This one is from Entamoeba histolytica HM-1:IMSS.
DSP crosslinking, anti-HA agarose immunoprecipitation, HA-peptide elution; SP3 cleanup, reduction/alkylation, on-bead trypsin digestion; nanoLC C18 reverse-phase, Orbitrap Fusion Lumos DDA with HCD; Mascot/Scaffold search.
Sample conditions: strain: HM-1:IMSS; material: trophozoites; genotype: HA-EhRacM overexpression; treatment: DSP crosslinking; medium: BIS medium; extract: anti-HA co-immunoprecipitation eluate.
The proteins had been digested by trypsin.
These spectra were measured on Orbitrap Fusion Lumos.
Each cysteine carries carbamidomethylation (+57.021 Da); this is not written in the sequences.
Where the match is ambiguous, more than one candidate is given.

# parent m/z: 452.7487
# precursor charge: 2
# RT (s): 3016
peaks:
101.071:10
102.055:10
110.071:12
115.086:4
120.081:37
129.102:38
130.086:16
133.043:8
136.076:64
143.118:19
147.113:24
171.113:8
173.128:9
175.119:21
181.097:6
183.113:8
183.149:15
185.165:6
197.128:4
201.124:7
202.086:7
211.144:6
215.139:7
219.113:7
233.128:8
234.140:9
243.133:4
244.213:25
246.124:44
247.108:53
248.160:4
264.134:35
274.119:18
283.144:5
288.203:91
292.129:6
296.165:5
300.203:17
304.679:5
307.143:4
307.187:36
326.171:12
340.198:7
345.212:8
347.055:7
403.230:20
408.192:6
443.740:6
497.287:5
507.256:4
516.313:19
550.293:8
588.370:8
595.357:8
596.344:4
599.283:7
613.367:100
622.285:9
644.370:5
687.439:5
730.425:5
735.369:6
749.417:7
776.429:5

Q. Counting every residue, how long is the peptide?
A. Peptide length = 7 residues.

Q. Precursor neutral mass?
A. 903.483 Da, found by subtracting 1.00728 from the m/z and multiplying the difference by 2.

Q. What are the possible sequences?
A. QYPIDIR
Reliability: 0.99

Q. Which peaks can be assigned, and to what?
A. 613.367: y5, 288.203: y2, 136.076: Y immonium, 307.187: y5++, 264.134: a2, 175.119: y1, 403.230: y3, 516.313: y4, 274.119: b2-H2O, 183.149: int(PI-CO), 326.171: int(PID), 101.071: a1, 595.357: y5-H2O, 599.283: b5-H2O, 292.129: b2, 443.740: precursor-H2O++, 211.144: int(PI), 776.429: y6, 596.344: y5-NH3

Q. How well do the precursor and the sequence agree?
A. Calc. m/z 452.7480, error +1.6 ppm.

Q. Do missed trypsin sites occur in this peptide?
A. No.

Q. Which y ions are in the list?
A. y1, y2, y3, y4, y5 and y6.